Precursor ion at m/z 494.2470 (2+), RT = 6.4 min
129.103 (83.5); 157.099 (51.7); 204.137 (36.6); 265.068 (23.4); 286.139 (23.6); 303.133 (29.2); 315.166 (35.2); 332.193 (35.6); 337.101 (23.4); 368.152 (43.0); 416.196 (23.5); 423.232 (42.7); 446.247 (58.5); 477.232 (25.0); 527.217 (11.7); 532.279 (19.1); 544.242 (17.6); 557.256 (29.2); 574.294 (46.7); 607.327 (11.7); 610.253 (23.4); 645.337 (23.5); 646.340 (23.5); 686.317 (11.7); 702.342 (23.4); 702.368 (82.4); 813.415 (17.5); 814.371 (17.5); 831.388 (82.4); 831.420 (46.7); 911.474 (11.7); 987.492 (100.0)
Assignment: GVEGAQNQGK, 99%
Formula: C39H66N14O16
Share of listed intensity explained: 43%
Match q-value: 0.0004
Protein's organism: Mus musculus
Precursor neutral mass: 986.479 Da
Residues whose order the peaks leave open: G1-V2, Q6-N7, G9-K10
Annotation: 129.103 is a(2) | 157.099 is b(2) | 204.137 is y(2) | 286.139 is b(3) | 315.166 is y(3)-NH3 | 332.193 is y(3) | 416.196 is y(8)++ | 574.294 is y(5) | 645.337 is y(6) | 702.342 is y(7) | 814.371 is y(8)-NH3 | 831.388 is y(8)

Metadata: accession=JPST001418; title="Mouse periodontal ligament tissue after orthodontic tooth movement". The sample was prepared from Mus musculus. Sample details: strain: C57BL/6J; material: periodontal ligament, distal side (tension); treatment: orthodontic tooth movement (Ni-Ti coil spring, 25 gf); time: 14 days. The proteins underwent trypsin digestion. These spectra were measured on TripleTOF 5600.